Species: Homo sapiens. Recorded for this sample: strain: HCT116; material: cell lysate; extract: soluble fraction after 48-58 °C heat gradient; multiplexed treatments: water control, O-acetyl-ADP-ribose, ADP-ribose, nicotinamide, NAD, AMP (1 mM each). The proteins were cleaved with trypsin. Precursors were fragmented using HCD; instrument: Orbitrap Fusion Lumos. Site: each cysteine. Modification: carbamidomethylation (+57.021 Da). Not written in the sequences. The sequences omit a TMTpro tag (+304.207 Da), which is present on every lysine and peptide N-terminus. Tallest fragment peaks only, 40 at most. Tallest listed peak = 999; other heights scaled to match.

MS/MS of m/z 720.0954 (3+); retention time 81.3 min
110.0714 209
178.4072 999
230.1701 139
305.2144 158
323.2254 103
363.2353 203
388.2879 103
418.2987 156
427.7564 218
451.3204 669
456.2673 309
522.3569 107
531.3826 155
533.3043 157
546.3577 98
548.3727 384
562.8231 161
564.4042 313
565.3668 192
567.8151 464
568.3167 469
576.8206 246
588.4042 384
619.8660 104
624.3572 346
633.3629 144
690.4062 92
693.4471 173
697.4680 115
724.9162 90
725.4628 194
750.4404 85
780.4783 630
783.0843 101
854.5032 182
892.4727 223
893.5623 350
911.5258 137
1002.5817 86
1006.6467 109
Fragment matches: y1 at 451.3204 | y2 at 564.4042 | y3 at 693.4471 | y4 at 780.4783 | y5 at 893.5623 | y6 at 1006.6467 | b1 at 418.2987 | b2 at 531.3826 | b3 at 588.4042 | b4 at 725.4628 | b4++ at 363.2353 | b5 at 854.5032 | b5++ at 427.7564 | b6 at 911.5258 | b6++ at 456.2673 | b8++ at 533.3043 | b9++ at 576.8206 | b10++ at 633.3629 | b9-H2O++ at 567.8151 | b10-H2O++ at 624.3572 | a4 at 697.4680 | immonium H at 110.0714 | whole tag at 305.2144 | b9-H2O++ isotope at 568.3167
Rank 1: LIGHEGPGSLLSELK
Chance of being right: 99%
Elemental formula: C85[13C]14H166N20[15N]4O28
Monoisotopic mass: 2157.2654 Da
Precursor error: -0.5 ppm
Explained intensity: 68%
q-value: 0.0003
Organism: Homo sapiens
Cleavage: one end was not made by the enzyme
Order taken from the database: P7-G8